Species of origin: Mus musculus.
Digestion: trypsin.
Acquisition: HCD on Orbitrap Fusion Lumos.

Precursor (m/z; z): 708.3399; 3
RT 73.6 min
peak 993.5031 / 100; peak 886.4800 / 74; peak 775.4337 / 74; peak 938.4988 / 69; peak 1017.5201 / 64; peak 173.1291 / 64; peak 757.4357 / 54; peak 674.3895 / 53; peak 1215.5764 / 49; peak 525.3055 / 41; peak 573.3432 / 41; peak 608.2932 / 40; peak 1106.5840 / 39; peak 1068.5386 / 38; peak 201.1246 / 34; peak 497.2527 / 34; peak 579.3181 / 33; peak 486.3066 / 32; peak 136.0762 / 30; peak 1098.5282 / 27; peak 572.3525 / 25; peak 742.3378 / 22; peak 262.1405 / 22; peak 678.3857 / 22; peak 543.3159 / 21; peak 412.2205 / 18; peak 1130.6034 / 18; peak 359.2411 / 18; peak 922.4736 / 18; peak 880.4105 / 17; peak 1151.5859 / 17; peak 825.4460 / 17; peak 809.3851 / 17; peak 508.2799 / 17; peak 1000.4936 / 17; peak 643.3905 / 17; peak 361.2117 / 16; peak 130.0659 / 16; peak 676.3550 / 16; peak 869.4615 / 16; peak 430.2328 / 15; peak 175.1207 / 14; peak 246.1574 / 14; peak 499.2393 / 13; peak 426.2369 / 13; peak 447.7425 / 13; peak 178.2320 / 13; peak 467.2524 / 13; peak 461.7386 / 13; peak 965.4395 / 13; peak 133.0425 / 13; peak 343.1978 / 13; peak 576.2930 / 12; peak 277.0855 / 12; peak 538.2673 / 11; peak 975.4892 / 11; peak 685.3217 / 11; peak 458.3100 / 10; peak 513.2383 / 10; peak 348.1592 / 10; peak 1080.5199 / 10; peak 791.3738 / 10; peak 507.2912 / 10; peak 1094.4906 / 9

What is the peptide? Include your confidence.
1. NPDGSITGPWC(cam)YTTSPTLR (prob. 90%)

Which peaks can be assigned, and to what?
133.0425 immonium C(cam), 136.0762 immonium Y, 175.1207 y1, 486.3066 y4, 573.3432 y5, 674.3895 y6, 685.3217 b7, 742.3378 b8, 757.4357 y7-H2O, 775.4337 y7, 938.4988 y8, 1080.5199 y9-H2O, 1098.5282 y9

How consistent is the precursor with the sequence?
Using the theoretical m/z of 708.3336, one obtains an error of +8.9 ppm.

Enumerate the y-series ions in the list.
y1, y4, y5, y6, y7, y8 and y9.

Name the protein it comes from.
Prothrombin (F2, P00735, Bos taurus), residues 160 to 178.

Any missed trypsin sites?
No site was missed.